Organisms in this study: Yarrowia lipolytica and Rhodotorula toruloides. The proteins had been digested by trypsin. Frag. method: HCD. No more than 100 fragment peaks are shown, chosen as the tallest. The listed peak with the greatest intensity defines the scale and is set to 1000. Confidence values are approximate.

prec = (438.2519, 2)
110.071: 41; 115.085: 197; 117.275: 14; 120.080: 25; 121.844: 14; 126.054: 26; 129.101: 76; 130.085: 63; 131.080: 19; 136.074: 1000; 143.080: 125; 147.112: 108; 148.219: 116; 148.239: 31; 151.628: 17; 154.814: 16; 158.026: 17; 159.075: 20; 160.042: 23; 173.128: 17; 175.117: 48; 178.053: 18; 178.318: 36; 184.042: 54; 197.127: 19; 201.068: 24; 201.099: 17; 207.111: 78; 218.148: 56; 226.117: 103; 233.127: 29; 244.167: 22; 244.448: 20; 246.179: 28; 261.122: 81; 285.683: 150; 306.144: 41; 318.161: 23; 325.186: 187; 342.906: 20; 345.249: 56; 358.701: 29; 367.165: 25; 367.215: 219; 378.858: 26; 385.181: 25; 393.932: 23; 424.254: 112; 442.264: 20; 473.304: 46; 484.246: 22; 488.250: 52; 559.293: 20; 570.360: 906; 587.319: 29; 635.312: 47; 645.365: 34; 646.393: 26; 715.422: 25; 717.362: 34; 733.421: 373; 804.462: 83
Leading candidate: AAYPQVVK - almost certain
Modifications: none
Molecular formula: C41H66N10O11
Calculated monoisotopic mass: 874.4913 Da
Error: -2.3 ppm
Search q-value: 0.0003
Stretches of unproven order: none
Fragment ions:
ion	m/z
a2	115.085
y1-H2O	129.101
y1-NH3	130.085
Y immonium	136.074
b2	143.080
y1	147.112
int PQ	226.117
int YP-CO	233.127
y2	246.179
int YP	261.122
y5 2+	285.683
b3	306.144
int PQV	325.186
y3	345.249
y6-NH3 2+	358.701
y6 2+	367.215
b4-H2O	385.181
int PQVV	424.254
y4	473.304
int YPQV	488.250
y5	570.360
y6	733.421
y7	804.462